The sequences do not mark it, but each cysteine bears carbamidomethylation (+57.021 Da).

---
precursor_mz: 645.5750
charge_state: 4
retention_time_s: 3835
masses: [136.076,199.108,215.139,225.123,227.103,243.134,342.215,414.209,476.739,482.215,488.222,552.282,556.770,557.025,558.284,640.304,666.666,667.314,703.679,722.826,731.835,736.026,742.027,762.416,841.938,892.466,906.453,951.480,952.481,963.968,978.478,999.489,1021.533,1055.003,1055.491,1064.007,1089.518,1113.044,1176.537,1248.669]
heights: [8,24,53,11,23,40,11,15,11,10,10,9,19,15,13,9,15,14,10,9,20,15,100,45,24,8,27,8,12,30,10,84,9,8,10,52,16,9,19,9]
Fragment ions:
552.282  y4
762.416  y6 +PL
978.478  y8 +SE
558.284  y9²⁺ +H
841.938  y14²⁺
906.453  y15²⁺ +E
963.968  y16²⁺ +D
999.489  y17²⁺ +A
666.666  y17³⁺
1064.007  y18²⁺ +E
742.027  y19³⁺ +P
556.770  y19⁴⁺
243.134  b2 +EI
1055.003  y18-H2O²⁺
1055.491  y18-NH3²⁺
225.123  b2-H2O
215.139  a2
199.108  PE-CO internal
227.103  PE internal
557.025  y19⁴⁺+i
Interpretation: EIIPEADESVRPQHSEPLTFER
Certainty: very high
Elemental formula: C112H175N31O39
Monoisotopic mass: 2578.2663 Da
Intensity explained: 72%
Cleavages seen: 11 of 21
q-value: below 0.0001
Precursor neutral mass: 2578.271 Da
Residues whose order the peaks leave open: E1-I2, S9-Q13, S15-E16, P17-L18, T19-R22

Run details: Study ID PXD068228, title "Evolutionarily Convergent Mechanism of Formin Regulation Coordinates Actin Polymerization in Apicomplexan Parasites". Origin (species): Toxoplasma gondii ME49. Sample conditions: strain: ME49; extract: in-gel tryptic digest. The protein sample was treated with trypsin for digestion. Acquisition was done on Orbitrap Eclipse.